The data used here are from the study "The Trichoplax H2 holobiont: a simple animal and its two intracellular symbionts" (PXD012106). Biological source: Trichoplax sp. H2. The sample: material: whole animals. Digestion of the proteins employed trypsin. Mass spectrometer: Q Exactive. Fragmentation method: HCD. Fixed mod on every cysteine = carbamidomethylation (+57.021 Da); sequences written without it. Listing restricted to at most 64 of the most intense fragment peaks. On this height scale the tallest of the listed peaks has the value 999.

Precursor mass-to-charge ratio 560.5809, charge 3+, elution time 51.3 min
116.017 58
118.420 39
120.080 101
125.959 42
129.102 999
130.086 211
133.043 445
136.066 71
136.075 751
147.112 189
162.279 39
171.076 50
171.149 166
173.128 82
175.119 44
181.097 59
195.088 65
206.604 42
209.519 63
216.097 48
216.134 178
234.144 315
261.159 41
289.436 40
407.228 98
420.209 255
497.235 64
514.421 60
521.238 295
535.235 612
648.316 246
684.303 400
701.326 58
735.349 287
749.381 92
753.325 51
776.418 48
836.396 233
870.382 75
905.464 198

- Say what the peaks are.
  129.102 y1-H2O; 130.086 y1-NH3; 133.043 imm(C(cam)); 136.075 imm(Y); 147.112 y1; 216.134 b2; 234.144 y2; 420.209 y4; 521.238 b5; 535.235 y5; 648.316 y6; 684.303 b6; 735.349 y7; 836.396 y8

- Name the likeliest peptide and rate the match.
  KSM[Oxidation]SAYCTSIDGESK - 99%

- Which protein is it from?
  Calcium-transporting ATPase (TRIADDRAFT_28963, B3S4L8, Trichoplax adhaerens), residues 493 to 507.